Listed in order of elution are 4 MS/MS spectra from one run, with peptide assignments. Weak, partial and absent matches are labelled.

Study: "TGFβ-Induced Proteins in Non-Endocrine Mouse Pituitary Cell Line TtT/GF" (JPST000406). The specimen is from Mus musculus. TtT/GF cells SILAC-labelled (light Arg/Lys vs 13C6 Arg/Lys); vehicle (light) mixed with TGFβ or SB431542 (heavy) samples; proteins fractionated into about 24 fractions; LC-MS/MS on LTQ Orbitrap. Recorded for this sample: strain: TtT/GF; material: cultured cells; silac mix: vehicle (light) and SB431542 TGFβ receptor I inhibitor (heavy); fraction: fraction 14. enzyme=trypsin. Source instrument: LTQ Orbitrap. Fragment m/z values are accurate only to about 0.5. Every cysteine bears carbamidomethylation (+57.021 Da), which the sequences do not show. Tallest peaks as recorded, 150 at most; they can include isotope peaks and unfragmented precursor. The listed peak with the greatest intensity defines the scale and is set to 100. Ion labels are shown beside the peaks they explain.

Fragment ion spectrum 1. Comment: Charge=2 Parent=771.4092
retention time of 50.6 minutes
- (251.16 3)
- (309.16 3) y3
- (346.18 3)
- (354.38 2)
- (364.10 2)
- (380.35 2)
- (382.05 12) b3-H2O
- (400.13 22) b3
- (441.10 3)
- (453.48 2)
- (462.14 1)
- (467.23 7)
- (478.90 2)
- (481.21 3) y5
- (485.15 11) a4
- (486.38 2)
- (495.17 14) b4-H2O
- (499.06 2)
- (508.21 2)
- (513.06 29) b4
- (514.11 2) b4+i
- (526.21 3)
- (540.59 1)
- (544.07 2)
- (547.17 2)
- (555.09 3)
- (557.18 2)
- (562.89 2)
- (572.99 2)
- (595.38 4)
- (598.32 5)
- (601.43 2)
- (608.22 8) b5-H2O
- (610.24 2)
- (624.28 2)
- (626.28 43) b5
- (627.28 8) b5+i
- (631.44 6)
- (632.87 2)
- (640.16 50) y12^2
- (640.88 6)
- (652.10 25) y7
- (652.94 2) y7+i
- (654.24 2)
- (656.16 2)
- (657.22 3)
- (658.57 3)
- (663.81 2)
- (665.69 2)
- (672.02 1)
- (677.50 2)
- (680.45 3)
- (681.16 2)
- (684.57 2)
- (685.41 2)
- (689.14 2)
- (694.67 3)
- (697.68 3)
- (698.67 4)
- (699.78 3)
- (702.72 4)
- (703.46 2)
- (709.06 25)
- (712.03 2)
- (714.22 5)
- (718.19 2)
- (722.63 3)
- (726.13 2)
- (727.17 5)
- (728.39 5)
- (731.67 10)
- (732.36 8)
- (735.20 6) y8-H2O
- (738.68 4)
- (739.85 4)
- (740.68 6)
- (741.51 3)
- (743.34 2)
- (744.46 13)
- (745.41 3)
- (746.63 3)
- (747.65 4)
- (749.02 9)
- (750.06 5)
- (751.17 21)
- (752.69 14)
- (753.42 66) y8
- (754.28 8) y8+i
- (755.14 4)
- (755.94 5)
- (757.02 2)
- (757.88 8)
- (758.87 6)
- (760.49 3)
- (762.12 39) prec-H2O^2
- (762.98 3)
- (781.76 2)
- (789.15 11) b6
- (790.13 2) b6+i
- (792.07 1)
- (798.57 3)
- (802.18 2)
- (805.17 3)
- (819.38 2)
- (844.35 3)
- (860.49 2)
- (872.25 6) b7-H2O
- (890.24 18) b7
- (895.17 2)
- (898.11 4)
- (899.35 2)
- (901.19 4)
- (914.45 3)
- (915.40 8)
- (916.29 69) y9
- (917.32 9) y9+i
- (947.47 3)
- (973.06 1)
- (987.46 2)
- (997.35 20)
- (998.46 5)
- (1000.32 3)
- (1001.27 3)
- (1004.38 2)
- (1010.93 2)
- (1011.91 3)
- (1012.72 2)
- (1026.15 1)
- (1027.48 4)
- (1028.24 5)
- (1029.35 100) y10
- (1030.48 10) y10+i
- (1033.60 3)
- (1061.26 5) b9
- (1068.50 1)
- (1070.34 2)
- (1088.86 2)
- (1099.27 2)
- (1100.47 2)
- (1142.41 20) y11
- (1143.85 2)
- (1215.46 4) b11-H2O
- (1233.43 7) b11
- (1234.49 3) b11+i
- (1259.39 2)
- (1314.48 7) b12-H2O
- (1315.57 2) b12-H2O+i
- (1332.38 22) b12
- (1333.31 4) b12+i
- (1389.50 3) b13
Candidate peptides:
- FDHILYTGNTAVGK(+6.02), very high
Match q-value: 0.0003

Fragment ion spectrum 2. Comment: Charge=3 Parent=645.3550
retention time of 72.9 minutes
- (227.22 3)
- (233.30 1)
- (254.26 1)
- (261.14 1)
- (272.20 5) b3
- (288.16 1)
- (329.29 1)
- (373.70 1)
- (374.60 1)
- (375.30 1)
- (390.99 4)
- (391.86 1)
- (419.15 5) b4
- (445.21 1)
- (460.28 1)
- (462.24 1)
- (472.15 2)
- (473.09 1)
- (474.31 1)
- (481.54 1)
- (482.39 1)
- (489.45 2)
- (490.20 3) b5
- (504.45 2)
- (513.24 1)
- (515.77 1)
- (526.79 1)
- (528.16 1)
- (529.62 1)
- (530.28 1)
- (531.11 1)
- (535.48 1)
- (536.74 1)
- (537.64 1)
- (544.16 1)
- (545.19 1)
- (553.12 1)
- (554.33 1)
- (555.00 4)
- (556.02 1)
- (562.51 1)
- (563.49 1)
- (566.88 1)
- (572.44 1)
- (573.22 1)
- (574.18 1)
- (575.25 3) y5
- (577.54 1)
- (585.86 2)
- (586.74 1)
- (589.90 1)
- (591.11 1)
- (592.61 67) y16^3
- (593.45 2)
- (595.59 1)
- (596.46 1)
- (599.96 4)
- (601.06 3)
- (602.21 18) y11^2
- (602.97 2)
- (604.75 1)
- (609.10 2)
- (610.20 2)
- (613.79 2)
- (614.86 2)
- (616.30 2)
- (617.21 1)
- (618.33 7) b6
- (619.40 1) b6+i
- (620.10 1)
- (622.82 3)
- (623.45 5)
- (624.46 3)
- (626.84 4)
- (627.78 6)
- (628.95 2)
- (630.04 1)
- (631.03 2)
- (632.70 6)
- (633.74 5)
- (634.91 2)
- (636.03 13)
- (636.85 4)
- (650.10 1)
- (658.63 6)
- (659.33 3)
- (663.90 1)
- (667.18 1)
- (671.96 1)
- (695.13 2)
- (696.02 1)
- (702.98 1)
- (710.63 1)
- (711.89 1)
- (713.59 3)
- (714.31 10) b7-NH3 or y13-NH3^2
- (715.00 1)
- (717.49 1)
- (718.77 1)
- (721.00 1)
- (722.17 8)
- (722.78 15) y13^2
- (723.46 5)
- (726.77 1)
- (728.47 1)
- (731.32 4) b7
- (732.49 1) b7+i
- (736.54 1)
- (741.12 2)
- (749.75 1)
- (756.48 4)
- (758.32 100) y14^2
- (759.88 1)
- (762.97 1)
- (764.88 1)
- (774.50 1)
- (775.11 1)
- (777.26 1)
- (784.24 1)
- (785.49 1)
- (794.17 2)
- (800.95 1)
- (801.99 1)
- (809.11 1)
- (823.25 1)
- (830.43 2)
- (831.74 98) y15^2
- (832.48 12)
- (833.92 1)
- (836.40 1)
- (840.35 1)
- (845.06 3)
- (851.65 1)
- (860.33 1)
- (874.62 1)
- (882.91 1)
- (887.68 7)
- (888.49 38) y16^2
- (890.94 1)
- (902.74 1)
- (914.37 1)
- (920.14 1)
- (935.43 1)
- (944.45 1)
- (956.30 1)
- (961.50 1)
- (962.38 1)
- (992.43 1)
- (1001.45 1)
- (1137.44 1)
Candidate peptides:
- SALFAQINQGESITHALK(+6.02), very high
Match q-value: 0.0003; Protein: Adenylyl cyclase-associated protein 1 (Cap1, P40124)

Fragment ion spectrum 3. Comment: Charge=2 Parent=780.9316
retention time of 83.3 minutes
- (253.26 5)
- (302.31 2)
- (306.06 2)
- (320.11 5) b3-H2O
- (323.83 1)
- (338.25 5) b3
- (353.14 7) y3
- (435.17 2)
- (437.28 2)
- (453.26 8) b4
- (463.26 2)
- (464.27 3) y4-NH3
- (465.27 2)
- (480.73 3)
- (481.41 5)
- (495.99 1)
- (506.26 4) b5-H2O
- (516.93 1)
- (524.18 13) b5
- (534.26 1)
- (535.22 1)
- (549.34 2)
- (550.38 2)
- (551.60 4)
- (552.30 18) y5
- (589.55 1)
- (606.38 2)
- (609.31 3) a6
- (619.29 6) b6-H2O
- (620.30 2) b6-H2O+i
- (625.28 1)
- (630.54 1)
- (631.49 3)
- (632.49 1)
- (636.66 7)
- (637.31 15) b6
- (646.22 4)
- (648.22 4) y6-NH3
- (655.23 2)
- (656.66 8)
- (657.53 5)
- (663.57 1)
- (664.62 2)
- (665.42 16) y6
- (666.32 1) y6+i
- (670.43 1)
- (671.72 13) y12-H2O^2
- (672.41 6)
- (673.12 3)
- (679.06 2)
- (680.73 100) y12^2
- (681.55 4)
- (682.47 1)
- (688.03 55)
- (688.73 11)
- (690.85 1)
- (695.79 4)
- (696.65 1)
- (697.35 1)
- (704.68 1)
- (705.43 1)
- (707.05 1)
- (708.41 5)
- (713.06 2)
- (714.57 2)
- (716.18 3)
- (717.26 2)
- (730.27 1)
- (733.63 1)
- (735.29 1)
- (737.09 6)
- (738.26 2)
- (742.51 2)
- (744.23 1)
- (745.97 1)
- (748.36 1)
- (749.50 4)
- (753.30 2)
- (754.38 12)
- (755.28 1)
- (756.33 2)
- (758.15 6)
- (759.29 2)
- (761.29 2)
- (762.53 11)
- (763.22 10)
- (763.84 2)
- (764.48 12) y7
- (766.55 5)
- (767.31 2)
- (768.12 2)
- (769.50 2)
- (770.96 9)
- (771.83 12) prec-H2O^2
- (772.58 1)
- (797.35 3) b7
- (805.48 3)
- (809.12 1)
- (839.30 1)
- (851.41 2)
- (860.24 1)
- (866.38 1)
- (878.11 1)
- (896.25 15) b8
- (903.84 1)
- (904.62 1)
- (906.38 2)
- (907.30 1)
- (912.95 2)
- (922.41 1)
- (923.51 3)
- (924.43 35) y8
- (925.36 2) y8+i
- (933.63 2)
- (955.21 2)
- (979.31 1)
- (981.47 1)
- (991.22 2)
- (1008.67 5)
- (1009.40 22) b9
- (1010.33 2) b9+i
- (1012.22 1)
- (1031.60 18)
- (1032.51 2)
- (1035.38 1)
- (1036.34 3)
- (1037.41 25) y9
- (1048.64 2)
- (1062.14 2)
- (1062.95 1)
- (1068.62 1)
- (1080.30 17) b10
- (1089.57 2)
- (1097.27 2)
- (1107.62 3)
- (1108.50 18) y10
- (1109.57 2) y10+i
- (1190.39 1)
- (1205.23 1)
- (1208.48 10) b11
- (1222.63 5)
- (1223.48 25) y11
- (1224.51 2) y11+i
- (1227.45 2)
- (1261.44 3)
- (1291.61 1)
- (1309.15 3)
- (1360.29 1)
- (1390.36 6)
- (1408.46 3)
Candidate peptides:
- SLHDALCVLAQTVK(+6.02), very high
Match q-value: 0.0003; Protein: T-complex protein 1 subunit beta (Cct2, P80314)

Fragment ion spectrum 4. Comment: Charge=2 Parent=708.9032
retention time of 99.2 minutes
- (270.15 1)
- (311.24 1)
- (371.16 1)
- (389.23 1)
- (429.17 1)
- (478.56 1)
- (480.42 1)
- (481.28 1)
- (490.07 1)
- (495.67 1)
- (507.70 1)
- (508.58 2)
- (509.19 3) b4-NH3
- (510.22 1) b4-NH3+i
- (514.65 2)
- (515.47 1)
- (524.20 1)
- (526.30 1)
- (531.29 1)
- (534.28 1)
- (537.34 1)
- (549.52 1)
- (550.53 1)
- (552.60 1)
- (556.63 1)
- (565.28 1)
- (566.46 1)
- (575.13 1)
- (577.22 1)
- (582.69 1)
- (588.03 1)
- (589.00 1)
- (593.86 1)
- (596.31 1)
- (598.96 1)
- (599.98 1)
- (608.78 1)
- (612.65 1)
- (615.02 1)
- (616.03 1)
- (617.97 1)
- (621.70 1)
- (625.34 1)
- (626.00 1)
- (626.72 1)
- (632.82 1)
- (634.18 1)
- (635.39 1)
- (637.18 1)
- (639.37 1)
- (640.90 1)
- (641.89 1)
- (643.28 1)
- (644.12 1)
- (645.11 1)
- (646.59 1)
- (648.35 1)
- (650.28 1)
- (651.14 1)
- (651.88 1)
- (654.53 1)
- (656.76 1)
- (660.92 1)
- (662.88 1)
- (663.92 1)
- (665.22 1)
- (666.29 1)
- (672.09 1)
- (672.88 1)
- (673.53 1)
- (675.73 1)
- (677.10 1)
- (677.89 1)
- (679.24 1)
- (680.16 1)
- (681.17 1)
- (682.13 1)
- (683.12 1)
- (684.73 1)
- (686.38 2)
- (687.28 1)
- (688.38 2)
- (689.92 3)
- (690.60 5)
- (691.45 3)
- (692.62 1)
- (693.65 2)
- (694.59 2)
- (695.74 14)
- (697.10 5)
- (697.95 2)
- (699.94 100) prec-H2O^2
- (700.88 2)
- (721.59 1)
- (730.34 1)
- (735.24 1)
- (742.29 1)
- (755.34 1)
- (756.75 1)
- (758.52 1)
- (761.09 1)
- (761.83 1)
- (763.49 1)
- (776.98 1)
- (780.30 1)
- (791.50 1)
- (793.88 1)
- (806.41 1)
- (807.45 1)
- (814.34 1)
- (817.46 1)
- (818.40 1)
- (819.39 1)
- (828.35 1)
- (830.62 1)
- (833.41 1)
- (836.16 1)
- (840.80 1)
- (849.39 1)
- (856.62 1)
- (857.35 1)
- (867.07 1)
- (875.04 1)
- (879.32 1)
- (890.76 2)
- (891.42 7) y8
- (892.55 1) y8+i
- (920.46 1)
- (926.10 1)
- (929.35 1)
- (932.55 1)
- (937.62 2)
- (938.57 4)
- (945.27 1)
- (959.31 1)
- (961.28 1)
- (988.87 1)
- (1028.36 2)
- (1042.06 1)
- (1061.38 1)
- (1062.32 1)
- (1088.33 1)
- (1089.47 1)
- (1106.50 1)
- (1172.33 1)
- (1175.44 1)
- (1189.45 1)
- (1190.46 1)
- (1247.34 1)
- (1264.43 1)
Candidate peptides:
- QLFHPEQLITGK(+6.02), very low